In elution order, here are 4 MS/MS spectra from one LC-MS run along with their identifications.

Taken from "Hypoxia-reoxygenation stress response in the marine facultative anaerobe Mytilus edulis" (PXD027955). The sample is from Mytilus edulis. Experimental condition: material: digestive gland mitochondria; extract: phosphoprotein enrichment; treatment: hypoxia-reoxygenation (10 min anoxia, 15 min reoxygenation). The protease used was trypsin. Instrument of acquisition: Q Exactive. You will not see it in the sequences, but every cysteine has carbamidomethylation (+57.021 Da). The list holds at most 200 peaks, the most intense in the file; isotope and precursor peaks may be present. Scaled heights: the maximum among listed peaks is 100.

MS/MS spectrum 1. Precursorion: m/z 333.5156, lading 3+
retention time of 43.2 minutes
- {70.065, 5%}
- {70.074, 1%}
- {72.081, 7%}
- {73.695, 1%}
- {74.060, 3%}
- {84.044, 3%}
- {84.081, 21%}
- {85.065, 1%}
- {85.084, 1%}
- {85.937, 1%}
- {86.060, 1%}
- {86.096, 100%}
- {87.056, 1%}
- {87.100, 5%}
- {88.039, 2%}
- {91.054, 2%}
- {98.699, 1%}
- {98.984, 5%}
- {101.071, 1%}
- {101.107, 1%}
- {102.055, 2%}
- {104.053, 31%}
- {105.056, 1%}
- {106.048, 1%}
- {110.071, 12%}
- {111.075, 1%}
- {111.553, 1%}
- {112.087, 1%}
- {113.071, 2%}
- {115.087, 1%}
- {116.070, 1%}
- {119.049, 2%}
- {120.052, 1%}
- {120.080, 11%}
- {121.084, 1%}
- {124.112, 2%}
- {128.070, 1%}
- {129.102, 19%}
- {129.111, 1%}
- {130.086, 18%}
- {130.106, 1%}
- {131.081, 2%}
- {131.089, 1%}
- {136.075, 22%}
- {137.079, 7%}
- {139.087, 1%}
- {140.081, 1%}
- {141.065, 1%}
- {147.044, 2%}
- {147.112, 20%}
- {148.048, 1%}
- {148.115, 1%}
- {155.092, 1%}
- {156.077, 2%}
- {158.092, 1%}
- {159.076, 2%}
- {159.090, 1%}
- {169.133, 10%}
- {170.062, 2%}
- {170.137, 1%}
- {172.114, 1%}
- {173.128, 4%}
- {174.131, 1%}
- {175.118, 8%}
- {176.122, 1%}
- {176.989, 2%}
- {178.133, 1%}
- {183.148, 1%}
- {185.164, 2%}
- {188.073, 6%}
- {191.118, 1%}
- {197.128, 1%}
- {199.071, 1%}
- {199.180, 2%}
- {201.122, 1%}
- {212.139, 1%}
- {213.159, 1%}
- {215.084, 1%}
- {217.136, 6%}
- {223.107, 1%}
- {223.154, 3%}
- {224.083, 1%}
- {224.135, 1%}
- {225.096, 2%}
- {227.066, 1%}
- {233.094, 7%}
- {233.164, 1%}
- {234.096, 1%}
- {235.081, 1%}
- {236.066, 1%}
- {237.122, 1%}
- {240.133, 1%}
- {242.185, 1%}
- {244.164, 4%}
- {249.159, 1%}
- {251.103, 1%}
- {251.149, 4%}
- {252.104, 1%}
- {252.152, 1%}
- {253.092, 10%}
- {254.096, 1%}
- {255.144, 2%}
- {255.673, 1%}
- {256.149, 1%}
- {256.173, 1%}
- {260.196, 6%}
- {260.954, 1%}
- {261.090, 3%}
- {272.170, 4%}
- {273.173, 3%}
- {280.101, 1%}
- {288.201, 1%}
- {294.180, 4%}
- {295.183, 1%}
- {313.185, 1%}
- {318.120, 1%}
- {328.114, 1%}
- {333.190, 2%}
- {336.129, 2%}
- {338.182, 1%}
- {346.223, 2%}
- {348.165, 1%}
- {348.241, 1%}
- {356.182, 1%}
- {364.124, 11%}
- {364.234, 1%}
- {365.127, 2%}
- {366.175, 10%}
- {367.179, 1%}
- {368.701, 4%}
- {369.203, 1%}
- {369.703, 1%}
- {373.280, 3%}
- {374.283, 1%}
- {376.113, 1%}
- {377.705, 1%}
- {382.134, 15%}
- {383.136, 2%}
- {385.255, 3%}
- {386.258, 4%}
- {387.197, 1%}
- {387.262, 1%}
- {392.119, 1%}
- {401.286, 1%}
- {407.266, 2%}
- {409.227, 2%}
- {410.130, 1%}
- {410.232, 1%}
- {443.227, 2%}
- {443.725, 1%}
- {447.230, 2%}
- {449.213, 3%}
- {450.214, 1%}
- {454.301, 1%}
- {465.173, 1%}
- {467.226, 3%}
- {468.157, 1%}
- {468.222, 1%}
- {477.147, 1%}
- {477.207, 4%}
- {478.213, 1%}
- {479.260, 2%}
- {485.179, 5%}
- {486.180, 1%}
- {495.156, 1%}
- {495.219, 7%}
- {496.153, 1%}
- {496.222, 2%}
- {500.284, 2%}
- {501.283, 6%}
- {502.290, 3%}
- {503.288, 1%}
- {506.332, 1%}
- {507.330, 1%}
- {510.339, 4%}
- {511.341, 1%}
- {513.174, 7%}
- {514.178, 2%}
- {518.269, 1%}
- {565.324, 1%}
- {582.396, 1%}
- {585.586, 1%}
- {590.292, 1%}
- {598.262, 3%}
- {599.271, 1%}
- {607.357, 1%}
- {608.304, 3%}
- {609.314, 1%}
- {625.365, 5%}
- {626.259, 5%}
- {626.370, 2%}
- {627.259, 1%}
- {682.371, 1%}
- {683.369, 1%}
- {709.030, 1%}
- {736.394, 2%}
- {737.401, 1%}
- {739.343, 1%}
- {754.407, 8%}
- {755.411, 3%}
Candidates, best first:
- IMEDHIIK | near certain
Annotated peaks: 147.112: y1 | 74.060: y1 2+ | 260.196: y2 | 373.280: y3 | 510.339: y4 | 255.673: y4 2+ | 625.365: y5 | 313.185: y5 2+ | 754.407: y6 | 377.705: y6 2+ | 443.227: y7 2+ | 626.259: b5 | 739.343: b6 | 129.102: y1-H2O | 130.086: y1-NH3 | 242.185: y2-H2O | 607.357: y5-H2O | 736.394: y6-H2O | 368.701: y6-H2O 2+ | 217.136: a2 | 598.262: a5 | 223.154: internal HI-CO | 225.096: internal DH-CO | 233.094: internal ME-CO | 251.149: internal HI | 253.092: internal DH | 261.090: internal ME | 364.124: internal EDH-H2O | 364.234: internal HII | 366.175: internal DHI | 376.113: internal MED | 382.134: internal EDH | 479.260: internal DHII | 495.219: internal EDHI | 513.174: internal MEDH | 84.044: Imm-E-H2O | 84.081: Imm-K-NH3 | 86.096: Imm-L/I | 88.039: Imm-D | 101.107: Imm-K | 102.055: Imm-E | 104.053: Imm-M | 110.071: Imm-H | 85.084: Imm-K-NH3 M+1 | 87.100: Imm-L/I M+1 | 105.056: Imm-M M+1 | 111.075: Imm-H M+1 | 130.106: y1-H2O M+1 | 131.089: y1-NH3 M+1 | 148.115: y1 M+1 | 234.096: internal ME-CO M+1 | 252.152: internal HI M+1 | 254.096: internal DH M+1 | 256.173: y4 2+ M+1 | 365.127: internal EDH-H2O M+1 | 367.179: internal DHI M+1 | 369.203: y6-H2O 2+ M+1 | 369.703: y6-H2O 2+ M+2 | 374.283: y3 M+1 | 383.136: internal EDH M+1 | 443.725: y7 2+ M+1 | 496.222: internal EDHI M+1 | 511.341: y4 M+1 | 514.178: internal MEDH M+1 | 599.271: a5 M+1 | 626.370: y5 M+1 | 627.259: b5 M+1 | 737.401: y6-H2O M+1 | 755.411: y6 M+1

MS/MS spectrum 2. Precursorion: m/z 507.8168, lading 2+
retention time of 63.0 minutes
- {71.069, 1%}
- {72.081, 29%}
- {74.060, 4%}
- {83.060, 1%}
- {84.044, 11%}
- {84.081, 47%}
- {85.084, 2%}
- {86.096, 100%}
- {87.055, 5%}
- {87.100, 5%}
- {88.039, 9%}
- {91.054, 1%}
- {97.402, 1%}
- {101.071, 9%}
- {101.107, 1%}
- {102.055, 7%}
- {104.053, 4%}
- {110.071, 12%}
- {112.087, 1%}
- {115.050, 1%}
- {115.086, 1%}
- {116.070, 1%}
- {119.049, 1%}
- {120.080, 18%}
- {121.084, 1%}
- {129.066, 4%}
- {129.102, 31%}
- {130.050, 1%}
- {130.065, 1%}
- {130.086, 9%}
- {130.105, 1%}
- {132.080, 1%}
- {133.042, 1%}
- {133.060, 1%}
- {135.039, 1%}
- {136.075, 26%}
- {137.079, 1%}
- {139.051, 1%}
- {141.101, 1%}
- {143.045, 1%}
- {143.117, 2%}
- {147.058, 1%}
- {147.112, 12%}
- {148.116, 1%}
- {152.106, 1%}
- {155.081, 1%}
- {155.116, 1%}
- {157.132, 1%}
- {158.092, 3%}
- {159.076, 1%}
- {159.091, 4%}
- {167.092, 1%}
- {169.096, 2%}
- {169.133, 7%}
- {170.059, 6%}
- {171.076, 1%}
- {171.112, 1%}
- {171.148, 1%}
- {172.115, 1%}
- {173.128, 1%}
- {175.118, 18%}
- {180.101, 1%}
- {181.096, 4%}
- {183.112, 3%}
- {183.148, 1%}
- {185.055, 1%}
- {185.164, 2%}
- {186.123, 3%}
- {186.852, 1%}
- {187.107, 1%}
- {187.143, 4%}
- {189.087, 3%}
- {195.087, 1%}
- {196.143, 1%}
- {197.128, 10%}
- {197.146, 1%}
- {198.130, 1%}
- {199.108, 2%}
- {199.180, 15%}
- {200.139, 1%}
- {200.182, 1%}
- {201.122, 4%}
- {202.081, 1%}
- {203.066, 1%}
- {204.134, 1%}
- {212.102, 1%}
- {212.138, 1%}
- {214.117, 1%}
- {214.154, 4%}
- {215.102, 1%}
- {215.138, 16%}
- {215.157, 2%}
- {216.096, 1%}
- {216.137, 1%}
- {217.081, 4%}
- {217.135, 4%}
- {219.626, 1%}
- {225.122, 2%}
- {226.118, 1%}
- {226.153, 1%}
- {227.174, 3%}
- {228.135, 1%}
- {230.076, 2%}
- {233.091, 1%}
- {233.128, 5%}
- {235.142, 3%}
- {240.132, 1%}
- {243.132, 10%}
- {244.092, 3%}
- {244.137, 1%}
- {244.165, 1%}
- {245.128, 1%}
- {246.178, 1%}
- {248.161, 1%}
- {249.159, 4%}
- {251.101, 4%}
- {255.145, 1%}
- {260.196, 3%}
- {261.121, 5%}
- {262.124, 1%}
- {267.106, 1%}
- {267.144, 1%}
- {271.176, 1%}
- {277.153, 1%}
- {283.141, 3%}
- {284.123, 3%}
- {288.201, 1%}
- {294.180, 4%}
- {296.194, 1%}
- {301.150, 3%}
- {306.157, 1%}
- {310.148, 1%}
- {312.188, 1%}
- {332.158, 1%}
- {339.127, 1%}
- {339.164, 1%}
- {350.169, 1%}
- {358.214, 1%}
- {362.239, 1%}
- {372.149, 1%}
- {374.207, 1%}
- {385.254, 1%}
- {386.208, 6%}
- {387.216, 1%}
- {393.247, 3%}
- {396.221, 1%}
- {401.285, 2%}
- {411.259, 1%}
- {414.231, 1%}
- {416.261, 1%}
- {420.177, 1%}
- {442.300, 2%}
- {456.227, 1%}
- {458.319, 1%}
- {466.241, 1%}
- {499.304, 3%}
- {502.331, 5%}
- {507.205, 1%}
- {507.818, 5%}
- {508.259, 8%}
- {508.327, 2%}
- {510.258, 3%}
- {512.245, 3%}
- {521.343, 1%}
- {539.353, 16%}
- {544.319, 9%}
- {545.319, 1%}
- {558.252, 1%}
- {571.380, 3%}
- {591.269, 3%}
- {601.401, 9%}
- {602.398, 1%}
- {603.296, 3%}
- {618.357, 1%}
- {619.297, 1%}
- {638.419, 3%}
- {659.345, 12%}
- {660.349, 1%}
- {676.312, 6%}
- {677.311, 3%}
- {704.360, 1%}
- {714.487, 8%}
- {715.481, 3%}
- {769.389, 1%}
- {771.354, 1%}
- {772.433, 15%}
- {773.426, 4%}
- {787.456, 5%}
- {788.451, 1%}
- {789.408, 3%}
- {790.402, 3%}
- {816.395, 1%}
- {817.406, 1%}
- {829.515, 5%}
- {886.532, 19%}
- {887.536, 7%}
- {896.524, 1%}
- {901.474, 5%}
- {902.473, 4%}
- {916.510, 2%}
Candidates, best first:
- KGDIVTLLR | near certain
Annotated peaks: 175.118: y1 | 288.201: y2 | 401.285: y3 | 502.331: y4 | 601.401: y5 | 714.487: y6 | 829.515: y7 | 886.532: y8 | 186.123: b2 | 301.150: b3 | 414.231: b4 | 158.092: y1-NH3 | 271.176: y2-NH3 | 169.096: b2-NH3 | 283.141: b3-H2O | 284.123: b3-NH3 | 396.221: b4-H2O | 199.108: b4-NH3 2+ | 101.107: a1 | 499.304: precursor-NH3 2+ | 507.818: precursor 2+ | 72.081: Imm-V | 74.060: Imm-T | 84.081: Imm-K-NH3 | 86.096: Imm-L/I | 88.039: Imm-D | 112.087: Imm-R-NH3 | 85.084: Imm-K-NH3 M+1 | 87.100: Imm-L/I M+1 | 602.398: y5 M+1 | 887.536: y8 M+1

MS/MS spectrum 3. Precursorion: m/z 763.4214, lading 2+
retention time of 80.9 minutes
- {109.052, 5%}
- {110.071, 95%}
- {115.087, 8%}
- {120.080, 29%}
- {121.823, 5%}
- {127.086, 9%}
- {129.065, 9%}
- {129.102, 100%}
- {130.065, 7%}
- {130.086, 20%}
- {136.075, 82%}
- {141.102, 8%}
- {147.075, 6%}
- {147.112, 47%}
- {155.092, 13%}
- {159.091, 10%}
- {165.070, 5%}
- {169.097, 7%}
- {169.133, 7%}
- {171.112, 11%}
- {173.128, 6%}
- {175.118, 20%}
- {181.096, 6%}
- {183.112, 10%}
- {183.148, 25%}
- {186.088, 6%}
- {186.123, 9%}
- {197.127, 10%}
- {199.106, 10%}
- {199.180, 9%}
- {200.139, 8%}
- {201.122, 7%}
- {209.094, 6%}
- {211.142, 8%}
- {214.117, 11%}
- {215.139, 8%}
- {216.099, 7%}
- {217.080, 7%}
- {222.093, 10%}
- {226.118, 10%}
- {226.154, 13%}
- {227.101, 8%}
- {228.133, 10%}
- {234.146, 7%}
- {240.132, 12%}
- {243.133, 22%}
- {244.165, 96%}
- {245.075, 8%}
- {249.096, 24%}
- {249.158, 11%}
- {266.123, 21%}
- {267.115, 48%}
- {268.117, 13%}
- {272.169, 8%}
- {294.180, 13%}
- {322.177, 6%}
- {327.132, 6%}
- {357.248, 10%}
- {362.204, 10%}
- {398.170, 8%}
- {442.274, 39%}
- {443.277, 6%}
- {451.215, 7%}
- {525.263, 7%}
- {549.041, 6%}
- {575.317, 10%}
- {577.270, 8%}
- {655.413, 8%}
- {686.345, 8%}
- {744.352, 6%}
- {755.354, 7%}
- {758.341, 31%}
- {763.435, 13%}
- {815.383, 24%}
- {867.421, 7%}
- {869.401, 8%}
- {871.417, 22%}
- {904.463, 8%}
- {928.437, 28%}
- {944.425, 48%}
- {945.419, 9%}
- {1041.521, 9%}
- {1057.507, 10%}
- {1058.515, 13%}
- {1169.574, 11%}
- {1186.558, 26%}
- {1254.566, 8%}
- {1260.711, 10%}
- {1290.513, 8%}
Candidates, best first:
- HQETVYIGLQLPK | near certain
Annotated peaks: 147.112: y1 | 244.165: y2 | 357.248: y3 | 655.413: y6 | 1260.711: y11 | 266.123: b2 | 758.341: b6 | 871.417: b7 | 928.437: b8 | 1041.521: b9 | 1169.574: b10 | 129.102: y1-H2O | 130.086: y1-NH3 | 226.154: y2-H2O | 249.096: b2-NH3 | 577.270: b5-H2O | 110.071: Imm-H | 136.075: Imm-Y

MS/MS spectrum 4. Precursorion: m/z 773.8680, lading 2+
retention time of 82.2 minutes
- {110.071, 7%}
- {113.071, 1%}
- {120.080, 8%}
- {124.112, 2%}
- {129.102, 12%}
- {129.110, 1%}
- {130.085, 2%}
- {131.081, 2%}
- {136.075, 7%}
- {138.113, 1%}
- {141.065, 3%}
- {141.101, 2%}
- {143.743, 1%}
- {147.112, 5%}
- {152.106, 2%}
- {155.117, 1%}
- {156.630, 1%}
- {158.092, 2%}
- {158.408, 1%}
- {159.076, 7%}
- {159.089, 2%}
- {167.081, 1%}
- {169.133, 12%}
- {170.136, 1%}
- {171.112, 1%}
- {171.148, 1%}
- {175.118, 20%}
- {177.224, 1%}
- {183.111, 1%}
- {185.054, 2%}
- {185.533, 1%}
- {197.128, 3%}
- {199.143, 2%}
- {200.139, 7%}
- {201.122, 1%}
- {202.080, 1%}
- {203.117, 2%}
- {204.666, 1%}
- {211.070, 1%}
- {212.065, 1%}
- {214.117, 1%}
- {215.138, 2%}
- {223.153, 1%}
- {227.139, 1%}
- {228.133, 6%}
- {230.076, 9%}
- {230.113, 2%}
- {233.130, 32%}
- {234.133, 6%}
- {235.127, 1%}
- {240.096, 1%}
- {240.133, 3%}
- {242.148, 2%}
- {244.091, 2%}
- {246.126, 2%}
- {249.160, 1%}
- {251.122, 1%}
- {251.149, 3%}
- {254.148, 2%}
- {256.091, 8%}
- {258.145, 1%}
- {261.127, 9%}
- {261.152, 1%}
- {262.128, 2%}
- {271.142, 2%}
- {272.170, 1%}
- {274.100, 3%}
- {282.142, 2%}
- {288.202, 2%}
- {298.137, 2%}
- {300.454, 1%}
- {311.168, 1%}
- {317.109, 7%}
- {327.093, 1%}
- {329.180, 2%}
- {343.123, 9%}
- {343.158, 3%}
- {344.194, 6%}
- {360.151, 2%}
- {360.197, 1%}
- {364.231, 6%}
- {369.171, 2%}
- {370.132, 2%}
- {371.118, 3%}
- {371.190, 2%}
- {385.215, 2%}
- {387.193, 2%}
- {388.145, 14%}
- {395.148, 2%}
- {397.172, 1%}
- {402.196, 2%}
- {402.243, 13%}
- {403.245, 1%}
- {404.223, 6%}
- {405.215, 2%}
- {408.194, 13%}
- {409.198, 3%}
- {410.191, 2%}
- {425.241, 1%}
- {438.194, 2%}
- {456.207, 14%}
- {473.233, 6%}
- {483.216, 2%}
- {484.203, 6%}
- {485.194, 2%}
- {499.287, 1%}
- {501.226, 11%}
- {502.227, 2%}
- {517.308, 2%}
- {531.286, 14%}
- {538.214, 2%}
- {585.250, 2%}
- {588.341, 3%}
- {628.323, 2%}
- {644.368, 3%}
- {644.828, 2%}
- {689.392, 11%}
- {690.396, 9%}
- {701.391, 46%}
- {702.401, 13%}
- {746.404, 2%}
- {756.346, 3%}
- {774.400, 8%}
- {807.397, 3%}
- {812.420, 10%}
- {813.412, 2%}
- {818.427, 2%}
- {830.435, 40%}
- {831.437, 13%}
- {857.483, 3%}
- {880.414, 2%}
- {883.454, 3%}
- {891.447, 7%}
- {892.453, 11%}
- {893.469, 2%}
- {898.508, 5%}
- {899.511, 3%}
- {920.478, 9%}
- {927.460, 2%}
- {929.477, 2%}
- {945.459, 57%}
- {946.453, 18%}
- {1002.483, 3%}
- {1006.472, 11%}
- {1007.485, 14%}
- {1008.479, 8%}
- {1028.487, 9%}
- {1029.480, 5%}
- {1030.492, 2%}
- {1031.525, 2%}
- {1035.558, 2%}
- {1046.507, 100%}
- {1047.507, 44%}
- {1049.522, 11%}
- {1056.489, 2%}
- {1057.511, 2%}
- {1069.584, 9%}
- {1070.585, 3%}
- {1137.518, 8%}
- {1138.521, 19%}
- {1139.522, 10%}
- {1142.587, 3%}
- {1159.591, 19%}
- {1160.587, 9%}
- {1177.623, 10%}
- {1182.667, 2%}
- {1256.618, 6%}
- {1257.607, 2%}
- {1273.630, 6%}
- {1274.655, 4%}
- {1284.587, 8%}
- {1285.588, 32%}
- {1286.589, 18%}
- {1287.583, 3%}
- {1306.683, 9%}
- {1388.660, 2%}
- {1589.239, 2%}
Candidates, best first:
- ASDNLTDEGLENLR | near certain
Annotated peaks: 175.118: y1 | 288.202: y2 | 402.243: y3 | 531.286: y4 | 644.368: y5 | 701.391: y6 | 830.435: y7 | 945.459: y8 | 473.233: y8 2+ | 1046.507: y9 | 1159.591: y10 | 1273.630: y11 | 1388.660: y12 | 159.076: b2 | 274.100: b3 | 388.145: b4 | 501.226: b5 | 158.092: y1-NH3 | 385.215: y3-NH3 | 812.420: y7-H2O | 813.412: y7-NH3 | 1028.487: y9-H2O | 141.065: b2-H2O | 256.091: b3-H2O | 370.132: b4-H2O | 371.118: b4-NH3 | 483.216: b5-H2O | 484.203: b5-NH3 | 585.250: b6-NH3 | 131.081: a2 | 360.151: a4 | 171.112: internal GL | 197.128: internal LT-H2O | 200.139: internal NL-CO | 202.080: internal DN-CO | 215.138: internal LT | 228.133: internal NL | 230.076: internal DN | 244.091: internal EN | 311.168: internal NLT-H2O | 317.109: internal SDN | 329.180: internal NLT | 343.158: internal DNL | 403.245: y3 M+1 | 502.227: b5 M+1 | 831.437: y7 M+1 | 1047.507: y9 M+1 | 1160.587: y10 M+1
Probable second peptide in the scan: IQEKELEQVFER (2+), giving 242.148: b2 | 371.190: b3 | 499.287: b4 | 628.323: b5 | 807.397: y6 | 920.478: y7 | 1049.522: y8 | 1177.623: y9